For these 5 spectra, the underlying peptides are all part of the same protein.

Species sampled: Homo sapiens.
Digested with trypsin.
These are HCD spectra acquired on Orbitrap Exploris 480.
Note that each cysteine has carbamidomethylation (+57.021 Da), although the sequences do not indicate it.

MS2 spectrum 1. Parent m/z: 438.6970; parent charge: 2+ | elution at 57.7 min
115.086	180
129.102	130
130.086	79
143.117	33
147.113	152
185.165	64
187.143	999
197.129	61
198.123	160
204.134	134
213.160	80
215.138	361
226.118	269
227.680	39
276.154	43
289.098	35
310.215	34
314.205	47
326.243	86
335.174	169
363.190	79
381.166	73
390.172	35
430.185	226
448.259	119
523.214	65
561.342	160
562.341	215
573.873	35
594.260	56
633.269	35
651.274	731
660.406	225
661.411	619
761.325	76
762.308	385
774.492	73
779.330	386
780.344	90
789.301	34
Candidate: PQGACSEK
Confidence in the match: 99%
Explained peaks: y6 = 651.27 | y7 = 779.33 | y7-NH3 = 762.31 | b2 = 226.12 | precursor-NH3(2+) = 430.19 | a2 = 198.12 | y1 = 147.11 | y1-H2O = 129.10 | y1-NH3 = 130.09 | y3 = 363.19 | y7-H2O = 761.33 | y7-H2O(2+) = 381.17 | y4 = 523.21 | y5 = 594.26 | y2 = 276.15 | GAC internal = 289.10 | y6-H2O = 633.27 | y7(2+) = 390.17

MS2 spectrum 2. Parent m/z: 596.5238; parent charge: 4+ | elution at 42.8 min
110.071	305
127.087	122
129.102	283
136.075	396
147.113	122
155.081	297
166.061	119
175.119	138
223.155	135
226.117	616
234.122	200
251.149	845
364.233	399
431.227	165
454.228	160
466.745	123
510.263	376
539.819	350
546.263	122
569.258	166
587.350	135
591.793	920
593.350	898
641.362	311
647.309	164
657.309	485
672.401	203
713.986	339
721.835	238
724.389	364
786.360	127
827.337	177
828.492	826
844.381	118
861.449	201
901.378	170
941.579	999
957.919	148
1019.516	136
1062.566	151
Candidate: ATAPQLDDEEMYSAHMPAHLR
Confidence in the match: 99%
Explained peaks: y10(2+) = 591.79 | y5 = 593.35 | HL internal = 251.15 | b3-H2O = 226.12 | y11(2+) = 657.31 | imm Y = 136.08 | y9(2+) = 510.26 | y6 = 724.39 | y18(3+) = 713.99 | imm H = 110.07 | b2-H2O = 155.08 | y12(2+) = 721.84 | y7 = 861.45 | y15(2+) = 901.38 | PQLDD internal = 569.26 | y7(2+) = 431.23 | PQLD internal = 454.23 | y16(2+) = 957.92 | y1 = 175.12 | y9 = 1019.52 | HL-CO internal = 223.16 | y13(2+) = 786.36 | y8(2+) = 466.75

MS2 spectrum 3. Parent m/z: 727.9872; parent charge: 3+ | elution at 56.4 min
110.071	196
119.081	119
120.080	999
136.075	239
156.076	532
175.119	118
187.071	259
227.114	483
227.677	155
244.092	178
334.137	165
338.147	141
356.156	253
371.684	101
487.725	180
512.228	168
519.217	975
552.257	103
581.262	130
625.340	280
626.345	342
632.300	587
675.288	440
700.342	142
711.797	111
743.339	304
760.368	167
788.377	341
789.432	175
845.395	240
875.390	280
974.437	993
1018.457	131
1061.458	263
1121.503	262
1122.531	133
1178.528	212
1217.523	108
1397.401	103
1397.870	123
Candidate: TCLHYLGEFGEDQIYEAH
Confidence in the match: 99%
Explained peaks: imm F = 120.08 | b8 = 974.44 | y4 = 519.22 | y5 = 632.30 | y1 = 156.08 | y2 = 227.11 | b5 = 675.29 | b6 = 788.38 | y6-NH3 = 743.34 | y7 = 875.39 | y9 = 1061.46 | b9 = 1121.50 | GE internal = 187.07 | y3 = 356.16 | b7 = 845.40 | imm Y = 136.08 | b10 = 1178.53 | imm H = 110.07 | b8(2+) = 487.73 | DQ internal = 244.09 | b4 = 512.23 | y6 = 760.37 | GEF internal = 334.14 | b5(2+) = 338.15 | b12(2+) = 711.80 | b9-H2O(2+) = 552.26 | y6-H2O(2+) = 371.68

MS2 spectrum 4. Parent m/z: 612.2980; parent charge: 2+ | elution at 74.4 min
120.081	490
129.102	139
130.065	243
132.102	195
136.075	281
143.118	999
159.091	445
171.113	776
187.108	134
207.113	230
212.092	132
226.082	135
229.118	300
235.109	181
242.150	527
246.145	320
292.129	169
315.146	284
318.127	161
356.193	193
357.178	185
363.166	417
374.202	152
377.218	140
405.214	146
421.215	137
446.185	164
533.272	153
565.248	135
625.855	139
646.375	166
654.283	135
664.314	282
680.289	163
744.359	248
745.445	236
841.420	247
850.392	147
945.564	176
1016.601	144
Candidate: AVAYQMWQNL
Confidence in the match: 99%
Explained peaks: a2 = 143.12 | b2 = 171.11 | b3 = 242.15 | imm W = 159.09 | AYQ internal = 363.17 | y2 = 246.15 | y2-NH3 = 229.12 | WQ internal = 315.15 | b6 = 664.31 | imm Y = 136.08 | AY-CO internal = 207.11 | y1 = 132.10 | y3-H2O = 356.19 | y3-NH3 = 357.18 | AY internal = 235.11 | YQ internal = 292.13 | QMW internal = 446.19 | MW internal = 318.13 | b5 = 533.27 | y3 = 374.20 | b7 = 850.39 | b4 = 405.21 | a4 = 377.22

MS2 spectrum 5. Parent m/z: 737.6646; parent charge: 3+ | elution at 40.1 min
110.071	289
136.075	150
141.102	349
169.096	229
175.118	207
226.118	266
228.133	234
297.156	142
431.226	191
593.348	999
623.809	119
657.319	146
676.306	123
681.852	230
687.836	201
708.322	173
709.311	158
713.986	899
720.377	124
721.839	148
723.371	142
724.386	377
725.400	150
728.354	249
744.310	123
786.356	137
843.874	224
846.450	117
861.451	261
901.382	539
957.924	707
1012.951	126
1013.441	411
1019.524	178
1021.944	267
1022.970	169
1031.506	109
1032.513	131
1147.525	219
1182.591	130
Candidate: APQLDDEEMYSAHMPAHLR
Confidence in the match: 99%
Explained peaks: y5 = 593.35 | y18(3+) = 713.99 | y16(2+) = 957.92 | y15(2+) = 901.38 | y17-NH3(2+) = 1013.44 | y6 = 724.39 | a2 = 141.10 | imm H = 110.07 | y17(2+) = 1021.94 | PQ internal = 226.12 | y7 = 861.45 | b2 = 169.10 | y14(2+) = 843.87 | y1 = 175.12 | y7(2+) = 431.23 | y9 = 1019.52 | imm Y = 136.08 | y12(2+) = 721.84 | y11(2+) = 657.32 | b3 = 297.16 | y13(2+) = 786.36 | y10 = 1182.59 | y17-H2O(2+) = 1012.95 | b13(2+) = 744.31

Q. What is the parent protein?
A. Marginal zone B- and B1-cell-specific protein (MZB1, Q8WU39).

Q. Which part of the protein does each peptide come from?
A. ATAPQLDDEEMYSAHMPAHLR (29-49), APQLDDEEMYSAHMPAHLR (31-49), AVAYQMWQNL (55-64), TCLHYLGEFGEDQIYEAH (142-159), PQGACSEK (174-181).

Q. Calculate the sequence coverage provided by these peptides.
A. The peptides cover 57 of the 189 residues, i.e. 30%.